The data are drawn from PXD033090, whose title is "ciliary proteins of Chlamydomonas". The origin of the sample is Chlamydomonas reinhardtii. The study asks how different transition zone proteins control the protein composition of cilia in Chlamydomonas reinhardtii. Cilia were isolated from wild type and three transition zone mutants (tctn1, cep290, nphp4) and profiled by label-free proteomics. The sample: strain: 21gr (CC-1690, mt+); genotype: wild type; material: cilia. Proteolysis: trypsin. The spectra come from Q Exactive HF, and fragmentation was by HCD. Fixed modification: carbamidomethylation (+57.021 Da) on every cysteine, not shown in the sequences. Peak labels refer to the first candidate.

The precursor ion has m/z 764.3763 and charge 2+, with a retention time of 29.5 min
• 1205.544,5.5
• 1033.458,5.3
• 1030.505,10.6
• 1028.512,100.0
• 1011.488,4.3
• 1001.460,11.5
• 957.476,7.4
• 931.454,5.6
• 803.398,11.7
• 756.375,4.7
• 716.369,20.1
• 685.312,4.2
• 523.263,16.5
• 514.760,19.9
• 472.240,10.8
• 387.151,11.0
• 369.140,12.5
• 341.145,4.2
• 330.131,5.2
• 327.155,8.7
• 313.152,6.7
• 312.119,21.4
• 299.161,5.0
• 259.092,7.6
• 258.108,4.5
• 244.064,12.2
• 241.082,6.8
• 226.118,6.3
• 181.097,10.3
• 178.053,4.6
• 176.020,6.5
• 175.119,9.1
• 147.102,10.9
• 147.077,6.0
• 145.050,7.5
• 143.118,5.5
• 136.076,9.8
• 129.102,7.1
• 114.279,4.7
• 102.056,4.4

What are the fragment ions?
175.119: y1 +R | 716.369: y7 | 803.398: y8 +S | 931.454: y10 +GA | 1028.512: y11 +P | 514.760: y11(2+) | 259.092: b2 +EE | 330.131: b3 +A | 387.151: b4 +G | 1011.488: y11-NH3 | 241.082: b2-H2O | 312.119: b3-H2O | 369.140: b4-H2O | 102.056: a1 | 226.118: int PGA | 258.108: int EAG | 313.152: int PGAS

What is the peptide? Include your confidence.
EEAGLPGASPSATNAR
Certainty: high
Not ruled out: none